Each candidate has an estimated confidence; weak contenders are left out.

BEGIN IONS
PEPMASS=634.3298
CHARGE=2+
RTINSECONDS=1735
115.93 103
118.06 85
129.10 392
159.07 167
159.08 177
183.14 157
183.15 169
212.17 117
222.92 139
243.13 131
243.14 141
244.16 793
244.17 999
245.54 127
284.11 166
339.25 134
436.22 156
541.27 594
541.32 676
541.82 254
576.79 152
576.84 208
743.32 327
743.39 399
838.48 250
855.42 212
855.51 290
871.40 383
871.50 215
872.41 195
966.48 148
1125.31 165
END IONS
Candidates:
1) DAPLKDGTPEPK [99%]
Calculated mass: 1266.6456 Da | Precursor mass error: -0.4 ppm | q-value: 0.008 | Residues whose order the peaks leave open: D6-E10, P11-K12
Peaks accounted for: y1-H2O = 129.10, a2 = 159.08, y2 = 244.17, b3 = 284.11, y8++ = 436.22, y10++ = 541.32, y11++ = 576.84, y7 = 743.39, y8 = 871.40, y9-H2O = 966.48

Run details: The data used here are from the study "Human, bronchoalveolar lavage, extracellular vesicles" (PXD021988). Sample: Homo sapiens. Case-control proteomics study of bronchoalveolar lavage from patients suspected of lung cancer, asking whether extracellular vesicle proteomes separate lung cancer from non-cancer cases. BAL was fractionated into depleted BAL, large and small extracellular vesicles; this deposit holds large extracellular vesicle runs from one control and one cancer patient. The sample: material: bronchoalveolar lavage fluid; extract: large extracellular vesicles; clinical group: lung cancer. Proteins were cut into peptides with trypsin. For these measurements the instrument was Orbitrap Fusion Lumos. Fragments were measured at unit resolution, so match them within 0.5 m/z.